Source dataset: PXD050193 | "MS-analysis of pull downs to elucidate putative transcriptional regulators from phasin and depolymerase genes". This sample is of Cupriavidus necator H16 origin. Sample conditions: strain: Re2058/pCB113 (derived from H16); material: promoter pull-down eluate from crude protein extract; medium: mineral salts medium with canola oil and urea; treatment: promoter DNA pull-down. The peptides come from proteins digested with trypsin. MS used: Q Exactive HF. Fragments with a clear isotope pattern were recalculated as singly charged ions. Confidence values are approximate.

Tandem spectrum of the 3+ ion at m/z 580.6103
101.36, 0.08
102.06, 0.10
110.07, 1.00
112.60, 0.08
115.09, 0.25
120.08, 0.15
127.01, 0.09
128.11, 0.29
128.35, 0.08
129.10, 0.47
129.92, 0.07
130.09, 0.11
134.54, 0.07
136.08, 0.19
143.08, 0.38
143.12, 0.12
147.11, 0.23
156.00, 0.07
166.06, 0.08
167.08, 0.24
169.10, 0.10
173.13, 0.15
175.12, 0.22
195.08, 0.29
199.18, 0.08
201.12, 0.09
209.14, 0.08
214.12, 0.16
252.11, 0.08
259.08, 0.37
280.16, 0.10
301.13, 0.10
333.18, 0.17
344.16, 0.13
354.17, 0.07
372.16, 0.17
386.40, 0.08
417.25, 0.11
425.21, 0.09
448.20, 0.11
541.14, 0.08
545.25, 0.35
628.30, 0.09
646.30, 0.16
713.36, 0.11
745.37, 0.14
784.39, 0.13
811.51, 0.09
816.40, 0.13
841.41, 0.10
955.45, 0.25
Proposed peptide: [Gln->pyro-Glu]-QM[Oxidation]ILYHNESAHLER
Confidence: 99%
Mods: cyclisation to pyroglutamate on the N-terminus and oxidation on M2
Calculated monoisotopic mass: 1738.8097 Da
Matched intensity: 35%
Bonds covered: 7 of 13
Precursor neutral mass: 1738.809 Da
Residues whose order the peaks leave open: Q1-M2, Y5-H6, E8-H11, L12-E13
Assignments:
101.36, 0.08 = ?
102.06, 0.10 = Imm-E
110.07, 1.00 = Imm-H
112.60, 0.08 = ?
115.09, 0.25 = ?
120.08, 0.15 = ?
127.01, 0.09 = ?
128.11, 0.29 = ?
128.35, 0.08 = ?
129.10, 0.47 = ?
129.92, 0.07 = ?
130.09, 0.11 = ?
134.54, 0.07 = ?
136.08, 0.19 = Imm-Y
143.08, 0.38 = ?
143.12, 0.12 = ?
147.11, 0.23 = ?
156.00, 0.07 = ?
166.06, 0.08 = ?
167.08, 0.24 = ?
169.10, 0.10 = ?
173.13, 0.15 = ?
175.12, 0.22 = y(1)
195.08, 0.29 = b(2)-CH4SO
199.18, 0.08 = ?
201.12, 0.09 = ?
209.14, 0.08 = ?
214.12, 0.16 = ?
252.11, 0.08 = ?
259.08, 0.37 = b(2)
280.16, 0.10 = ?
301.13, 0.10 = ?
333.18, 0.17 = ?
344.16, 0.13 = a(3)
354.17, 0.07 = ?
372.16, 0.17 = b(3)
386.40, 0.08 = ?
417.25, 0.11 = y(3)
425.21, 0.09 = ?
448.20, 0.11 = ?
541.14, 0.08 = ?
545.25, 0.35 = ?
628.30, 0.09 = y(10)++
646.30, 0.16 = ?
713.36, 0.11 = ?
745.37, 0.14 = ?
784.39, 0.13 = ?
811.51, 0.09 = ?
816.40, 0.13 = ?
841.41, 0.10 = y(7)
955.45, 0.25 = y(8)